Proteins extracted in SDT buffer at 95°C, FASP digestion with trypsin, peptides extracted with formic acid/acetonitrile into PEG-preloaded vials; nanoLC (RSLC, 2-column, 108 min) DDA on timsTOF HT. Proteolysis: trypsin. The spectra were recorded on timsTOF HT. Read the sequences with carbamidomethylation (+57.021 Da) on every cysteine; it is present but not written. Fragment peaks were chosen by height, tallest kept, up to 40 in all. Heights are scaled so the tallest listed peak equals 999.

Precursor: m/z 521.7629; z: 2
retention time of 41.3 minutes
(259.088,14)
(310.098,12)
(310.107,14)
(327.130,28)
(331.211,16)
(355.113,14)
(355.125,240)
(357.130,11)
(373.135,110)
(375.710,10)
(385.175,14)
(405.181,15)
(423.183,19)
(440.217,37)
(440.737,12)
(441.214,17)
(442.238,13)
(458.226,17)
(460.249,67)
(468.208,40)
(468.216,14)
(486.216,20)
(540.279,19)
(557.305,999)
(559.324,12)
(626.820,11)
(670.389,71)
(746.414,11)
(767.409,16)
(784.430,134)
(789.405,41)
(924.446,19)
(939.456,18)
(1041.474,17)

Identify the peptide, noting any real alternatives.
1. EENLPEVGR: firm, 99%

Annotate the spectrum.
{"b2": 259.09, "y3": 331.21, "b3-18": 355.13, "b3": 373.14, "y4-18": 442.24, "a4": 458.23, "y4": 460.25, "b4-18": 468.21, "b4": 486.22, "y5-17": 540.28, "y5": 557.31, "y6": 670.39, "y7-17": 767.41, "y7": 784.43}